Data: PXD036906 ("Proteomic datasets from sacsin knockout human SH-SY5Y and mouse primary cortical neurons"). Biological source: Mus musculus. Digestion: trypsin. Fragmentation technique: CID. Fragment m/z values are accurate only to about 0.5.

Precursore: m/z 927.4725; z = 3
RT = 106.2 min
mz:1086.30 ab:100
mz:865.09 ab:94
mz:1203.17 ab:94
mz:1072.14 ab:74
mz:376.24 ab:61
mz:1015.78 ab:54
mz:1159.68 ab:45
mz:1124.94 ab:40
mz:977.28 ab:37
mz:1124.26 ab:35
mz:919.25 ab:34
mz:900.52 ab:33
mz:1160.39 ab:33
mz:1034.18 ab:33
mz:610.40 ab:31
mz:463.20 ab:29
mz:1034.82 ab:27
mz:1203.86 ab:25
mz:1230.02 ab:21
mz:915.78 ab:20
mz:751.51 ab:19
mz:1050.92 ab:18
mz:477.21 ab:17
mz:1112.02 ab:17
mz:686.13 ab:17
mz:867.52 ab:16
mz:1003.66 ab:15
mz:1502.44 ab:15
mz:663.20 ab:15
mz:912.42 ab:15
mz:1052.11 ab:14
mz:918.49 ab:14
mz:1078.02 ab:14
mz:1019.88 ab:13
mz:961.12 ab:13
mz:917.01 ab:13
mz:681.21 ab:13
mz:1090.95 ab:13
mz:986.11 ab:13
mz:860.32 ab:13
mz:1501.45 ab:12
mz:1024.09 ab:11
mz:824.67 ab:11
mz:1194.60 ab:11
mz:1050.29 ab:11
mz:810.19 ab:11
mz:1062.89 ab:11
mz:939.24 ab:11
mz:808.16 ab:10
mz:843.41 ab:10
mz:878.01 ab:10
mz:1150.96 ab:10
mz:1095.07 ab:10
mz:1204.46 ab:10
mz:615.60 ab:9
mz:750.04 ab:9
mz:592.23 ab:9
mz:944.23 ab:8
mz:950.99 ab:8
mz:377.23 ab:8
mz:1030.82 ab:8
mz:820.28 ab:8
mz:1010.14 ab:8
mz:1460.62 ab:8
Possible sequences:
* [TMT6plex]-SYYEANDSASAINIIEEAFSK[TMT6plex] | 99%
PTMs: a TMT 6/10/11-plex tag on the N-terminus and a TMT 6/10/11-plex tag on K21
Calculated mass: 2779.3958 Da
Precursor mass error: -0.0 ppm
Protein's organism: Mus musculus
Stretches of unproven order: S1-A5, N6-I12, N13-I14, I15-E16
Fragment assignments:
376.24,y1 +K[TMT6plex]
463.20,y2 +S
610.40,y3 +F
681.21,y4 +A
810.19,y5 +E
843.41,b5
751.51,b12(2+)
865.09,b14(2+) +NI
986.11,b16(2+) +IE
1050.92,b17(2+) +E
1086.30,b18(2+) +A
1203.17,b20(2+) +FS
977.28,b16-18(2+)
912.42,y15(2+) or b15-18(2+)
939.24,y6 or b6-18
1159.68,b19(2+) or b8
377.23,y1 iso1